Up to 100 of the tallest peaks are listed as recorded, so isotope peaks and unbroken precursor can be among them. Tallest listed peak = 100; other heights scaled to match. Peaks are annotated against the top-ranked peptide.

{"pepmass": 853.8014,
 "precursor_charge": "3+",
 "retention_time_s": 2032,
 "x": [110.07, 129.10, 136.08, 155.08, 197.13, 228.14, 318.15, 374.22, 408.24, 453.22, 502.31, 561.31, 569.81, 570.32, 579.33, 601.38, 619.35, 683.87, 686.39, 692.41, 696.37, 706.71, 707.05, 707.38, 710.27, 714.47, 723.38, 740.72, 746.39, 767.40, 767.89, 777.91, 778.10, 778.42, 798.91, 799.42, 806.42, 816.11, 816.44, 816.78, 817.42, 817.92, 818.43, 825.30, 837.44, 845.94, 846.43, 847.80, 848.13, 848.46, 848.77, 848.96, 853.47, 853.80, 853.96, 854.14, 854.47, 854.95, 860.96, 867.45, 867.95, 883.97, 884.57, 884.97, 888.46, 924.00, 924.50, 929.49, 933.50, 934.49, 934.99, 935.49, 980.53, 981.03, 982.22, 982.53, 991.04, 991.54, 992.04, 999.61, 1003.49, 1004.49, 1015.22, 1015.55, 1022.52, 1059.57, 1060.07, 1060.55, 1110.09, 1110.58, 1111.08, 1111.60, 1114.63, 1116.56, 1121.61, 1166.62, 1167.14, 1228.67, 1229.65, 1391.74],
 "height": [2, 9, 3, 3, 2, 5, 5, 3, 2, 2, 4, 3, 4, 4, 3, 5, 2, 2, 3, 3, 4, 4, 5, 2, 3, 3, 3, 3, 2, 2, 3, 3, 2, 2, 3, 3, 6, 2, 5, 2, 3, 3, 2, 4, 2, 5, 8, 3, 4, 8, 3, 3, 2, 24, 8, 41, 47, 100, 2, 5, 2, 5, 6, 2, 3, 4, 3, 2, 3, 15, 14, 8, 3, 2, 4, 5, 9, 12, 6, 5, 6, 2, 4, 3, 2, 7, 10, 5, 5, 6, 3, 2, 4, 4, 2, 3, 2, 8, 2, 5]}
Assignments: 408.24 -> y7²⁺, 569.81 -> y10²⁺, 619.35 -> y11²⁺, 683.87 -> y12²⁺, 798.91 -> y14²⁺, 848.46 -> y15²⁺, 883.97 -> y16²⁺, 934.49 -> y17²⁺, 991.04 -> y18²⁺, 1059.57 -> y19²⁺, 1110.09 -> y20²⁺, 1166.62 -> y21²⁺, 778.10 -> y21³⁺, 228.14 -> b2, 579.33 -> b5, 692.41 -> b6, 1121.61 -> y10-NH3, 561.31 -> y10-NH3²⁺, 982.53 -> y18-NH3²⁺, 847.80 -> parent-H2O³⁺, 853.80 -> parent³⁺, 110.07 -> imm H, 570.32 -> y10²⁺ isotope, 799.42 -> y14²⁺ isotope, 848.13 -> parent-H2O³⁺ isotope, 848.96 -> y15²⁺ isotope, 854.14 -> parent³⁺ isotope, 854.47 -> parent³⁺ 2nd isotope, 934.99 -> y17²⁺ isotope, 935.49 -> y17²⁺ 2nd isotope, 991.54 -> y18²⁺ isotope, 992.04 -> y18²⁺ 2nd isotope, 1060.07 -> y19²⁺ isotope
Best candidate: INLTHLTAVTEEVPPEWRALGGR
Est. probability: 0.99
Not ruled out: none
Modified residues: none | Theoretical neutral mass: 2558.3605 Da | Matched intensity: 44% | Cleavages seen: 12 of 22 | Source protein: Aldehyde ferredoxin oxidoreductase (DEACI_1412, A0A8S0WN67) | Residues: 6-28 | Taxon: Acididesulfobacillus acetoxydans | Precursor neutral mass: 2558.382 Da | Order taken from the database: I1-N2, T10-E11, P14-E16, W17-R23
Probably co-isolated: SEKTMQEKLAGELLDAANNAGGSVK [z=3] - 817.42 -> y9, 888.46 -> y10, 1003.49 -> y11, 1229.65 -> y13

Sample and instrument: The sample comes from Acididesulfobacillus acetoxydans. Sample details: strain: DSM 29876; material: cells; medium: anoxic basal medium with glycerol and yeast extract; time: mid-exponential phase; treatment: sulfate as electron acceptor (20 mM sulfate). Digestion enzyme: trypsin. The instrument was Orbitrap Exploris 480, and the fragmentation method was HCD.